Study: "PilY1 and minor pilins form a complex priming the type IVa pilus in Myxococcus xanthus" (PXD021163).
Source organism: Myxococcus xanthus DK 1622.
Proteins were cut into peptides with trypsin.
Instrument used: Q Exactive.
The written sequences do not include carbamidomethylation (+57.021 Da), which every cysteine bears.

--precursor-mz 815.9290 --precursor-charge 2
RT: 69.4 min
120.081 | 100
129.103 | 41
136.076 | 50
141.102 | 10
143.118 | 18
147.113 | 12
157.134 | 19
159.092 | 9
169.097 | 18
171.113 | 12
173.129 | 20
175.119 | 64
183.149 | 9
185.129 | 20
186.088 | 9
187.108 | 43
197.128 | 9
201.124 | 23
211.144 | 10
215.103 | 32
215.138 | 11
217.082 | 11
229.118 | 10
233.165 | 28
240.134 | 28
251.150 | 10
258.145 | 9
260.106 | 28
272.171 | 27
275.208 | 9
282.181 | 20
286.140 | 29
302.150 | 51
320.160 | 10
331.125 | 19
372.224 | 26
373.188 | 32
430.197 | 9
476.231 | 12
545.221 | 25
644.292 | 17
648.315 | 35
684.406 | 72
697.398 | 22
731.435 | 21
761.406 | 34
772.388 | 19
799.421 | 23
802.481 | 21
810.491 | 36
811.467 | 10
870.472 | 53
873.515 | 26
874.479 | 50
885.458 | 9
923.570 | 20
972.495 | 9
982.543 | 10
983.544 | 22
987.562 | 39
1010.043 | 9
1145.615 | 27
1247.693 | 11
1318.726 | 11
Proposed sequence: DVAGSDVIIITAGM[Oxidation]PR
Probability: 99%
Modified residues: oxidation on M14
Elemental formula: C69H119N19O24S
Calculated mass: 1629.8396 Da
Precursor mass error: +2.4 ppm
Share of listed intensity explained: 36%
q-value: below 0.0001
Organism: Myxococcus xanthus
Precursor neutral mass: 1629.843 Da
Peak labels: 175.119 = y1+, 187.108 = a2+, 215.103 = b2+, 258.145 = a3+, 272.171 = y2+, 286.140 = b3+, 331.125 = internal AGSD, 430.197 = b5+, 476.231 = y4+, 545.221 = b6+, 644.292 = b7+, 648.315 = y6+, 697.398 = y7-CH4SO+, 761.406 = y7+, 870.472 = b9+, 874.479 = y8+, 923.570 = y9-CH4SO+, 983.544 = b10+, 987.562 = y9+